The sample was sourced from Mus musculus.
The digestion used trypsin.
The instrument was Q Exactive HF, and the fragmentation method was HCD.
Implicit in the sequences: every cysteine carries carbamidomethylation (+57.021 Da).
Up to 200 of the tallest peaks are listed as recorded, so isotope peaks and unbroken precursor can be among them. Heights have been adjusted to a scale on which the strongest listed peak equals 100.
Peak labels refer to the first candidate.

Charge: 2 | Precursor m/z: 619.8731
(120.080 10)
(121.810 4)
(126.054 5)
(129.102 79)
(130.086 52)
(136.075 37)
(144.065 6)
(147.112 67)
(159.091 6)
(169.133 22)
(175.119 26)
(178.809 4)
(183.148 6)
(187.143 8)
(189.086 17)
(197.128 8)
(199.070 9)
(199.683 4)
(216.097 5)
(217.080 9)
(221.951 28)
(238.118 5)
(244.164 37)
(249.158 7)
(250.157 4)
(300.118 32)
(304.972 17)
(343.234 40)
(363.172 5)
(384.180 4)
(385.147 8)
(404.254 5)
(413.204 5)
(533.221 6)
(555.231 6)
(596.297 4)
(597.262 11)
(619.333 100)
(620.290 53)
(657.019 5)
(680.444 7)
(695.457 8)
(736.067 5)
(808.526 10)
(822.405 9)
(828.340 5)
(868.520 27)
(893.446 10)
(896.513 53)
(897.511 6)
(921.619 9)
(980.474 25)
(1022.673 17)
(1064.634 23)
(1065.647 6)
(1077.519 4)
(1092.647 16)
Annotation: [(147.112, "y1"), (343.234, "y3"), (695.457, "y6"), (808.526, "y7"), (921.619, "y8"), (1022.673, "y9"), (217.080, "b2"), (896.513, "b8"), (1092.647, "b10"), (129.102, "y1-H2O"), (130.086, "y1-NH3"), (199.070, "b2-H2O"), (300.118, "b3-H2O"), (413.204, "b4-H2O"), (189.086, "a2"), (868.520, "a8"), (1064.634, "a10"), (169.133, "internal PV-CO"), (197.128, "internal PV"), (897.511, "b8 isotope"), (1065.647, "a10 isotope")]
Top candidate: DTTIIRPVPVK
Estimated confidence: very strong, 99%
Next best: nothing close
PTMs: none
Molecular formula: C56H99N15O16
Calculated monoisotopic mass: 1237.7394 Da
Explained intensity: 51%
Cleavages seen: 6 of 10
Measured neutral mass: 1237.732 Da
Order not shown by the fragments: D1-T2, R6-V8, P9-V10